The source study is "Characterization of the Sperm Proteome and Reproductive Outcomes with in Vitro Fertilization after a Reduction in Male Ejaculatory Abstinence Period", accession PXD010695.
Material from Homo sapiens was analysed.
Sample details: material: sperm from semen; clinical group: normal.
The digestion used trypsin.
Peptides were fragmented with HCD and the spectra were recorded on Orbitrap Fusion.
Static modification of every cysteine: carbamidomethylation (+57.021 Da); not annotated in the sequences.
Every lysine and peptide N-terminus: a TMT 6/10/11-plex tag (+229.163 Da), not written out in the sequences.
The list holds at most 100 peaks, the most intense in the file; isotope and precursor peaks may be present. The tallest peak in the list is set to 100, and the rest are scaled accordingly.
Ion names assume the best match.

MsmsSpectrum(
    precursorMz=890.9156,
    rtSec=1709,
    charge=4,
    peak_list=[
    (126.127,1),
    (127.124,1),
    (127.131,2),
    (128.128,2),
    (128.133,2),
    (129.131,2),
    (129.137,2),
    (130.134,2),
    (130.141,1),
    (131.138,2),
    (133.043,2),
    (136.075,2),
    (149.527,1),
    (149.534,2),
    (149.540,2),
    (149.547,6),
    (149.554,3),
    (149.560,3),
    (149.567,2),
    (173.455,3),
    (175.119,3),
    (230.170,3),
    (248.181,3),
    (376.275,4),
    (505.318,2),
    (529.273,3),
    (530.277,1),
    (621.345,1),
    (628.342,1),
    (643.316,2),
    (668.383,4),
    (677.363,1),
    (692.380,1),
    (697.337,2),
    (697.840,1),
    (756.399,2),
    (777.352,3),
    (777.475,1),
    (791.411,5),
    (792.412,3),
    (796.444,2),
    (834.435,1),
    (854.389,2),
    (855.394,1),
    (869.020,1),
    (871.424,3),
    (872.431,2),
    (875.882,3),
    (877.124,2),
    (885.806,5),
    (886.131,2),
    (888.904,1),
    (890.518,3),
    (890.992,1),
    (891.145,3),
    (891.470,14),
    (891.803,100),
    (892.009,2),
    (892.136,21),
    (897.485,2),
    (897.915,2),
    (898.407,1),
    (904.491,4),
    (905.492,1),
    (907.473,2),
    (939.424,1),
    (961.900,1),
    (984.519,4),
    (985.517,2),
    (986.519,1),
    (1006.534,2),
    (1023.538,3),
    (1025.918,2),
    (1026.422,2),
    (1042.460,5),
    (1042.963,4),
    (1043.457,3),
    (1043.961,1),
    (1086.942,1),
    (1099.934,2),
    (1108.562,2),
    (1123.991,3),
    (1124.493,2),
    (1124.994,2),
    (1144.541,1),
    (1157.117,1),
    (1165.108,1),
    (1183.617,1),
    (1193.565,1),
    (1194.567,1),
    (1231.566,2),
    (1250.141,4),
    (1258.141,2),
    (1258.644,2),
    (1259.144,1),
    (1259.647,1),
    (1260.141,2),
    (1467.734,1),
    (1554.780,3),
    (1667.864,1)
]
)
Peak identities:
  126.127 reporter ion
  127.124 reporter ion
  127.131 reporter ion
  128.128 reporter ion
  128.133 reporter ion
  129.131 reporter ion
  129.137 reporter ion
  130.134 reporter ion
  130.141 reporter ion
  131.138 reporter ion
  133.043 immonium C(cam)
  136.075 immonium Y
  230.170 whole tag
  376.275 y1+
  505.318 y2+
  668.383 y3+
  697.337 b8++
  697.840 b8++ 13C
  777.352 b9++
  796.444 y4+
  854.389 b11++
  888.904 b12-H2O++
  897.485 y5+
  897.915 b12++
  939.424 b13-H2O++
  984.519 y6+
  985.517 y6+ 13C
  986.519 y6+ 13C2
  1042.460 b15++
  1042.963 b15++ 13C
  1043.457 b15++ 13C2
  1043.961 b15++ 13C3
  1123.991 b16++
  1124.493 b16++ 13C
  1124.994 b16++ 13C2
  1183.617 y8+
Best candidate: GKDTCEEDCPGSTMGYMAQSTQYEK
Reliability: high, 99%
Alternative assignments: none
Modifications: only the fixed ones
Formula: C139[13C]12H237N34[15N]3O53S4
Precursor mass error: +4.2 ppm
Protein: A-kinase anchor protein 4 (AKAP4, Q5JQC9)
Location: 562-586
Species: Homo sapiens
Measured neutral mass: 3559.633 Da